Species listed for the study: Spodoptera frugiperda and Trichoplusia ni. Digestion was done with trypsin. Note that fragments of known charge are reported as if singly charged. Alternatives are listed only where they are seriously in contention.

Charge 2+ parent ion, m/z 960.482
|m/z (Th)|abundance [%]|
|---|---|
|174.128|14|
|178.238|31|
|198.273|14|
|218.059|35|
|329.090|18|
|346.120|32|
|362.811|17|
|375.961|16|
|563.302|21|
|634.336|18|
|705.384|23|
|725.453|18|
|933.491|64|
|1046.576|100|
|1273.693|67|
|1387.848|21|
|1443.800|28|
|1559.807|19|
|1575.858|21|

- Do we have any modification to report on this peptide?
  Yes, it is modified: carbamidomethylation on C2.

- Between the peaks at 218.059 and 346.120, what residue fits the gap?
  Gap: 128.061 | Match: glutamine (Q) | Residue mass: 128.059

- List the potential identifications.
  GC(cam)QMGLNILDLAASEVTK, probability 0.99

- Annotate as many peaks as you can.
  563.302 (y5+) | 634.336 (y6+) | 705.384 (y7+) | 933.491 (y9+) | 1046.576 (y10+) | 1273.693 (y12+) | 1443.800 (y14+) | 218.059 (b2+) | 346.120 (b3+) | 329.090 (b3-NH3+)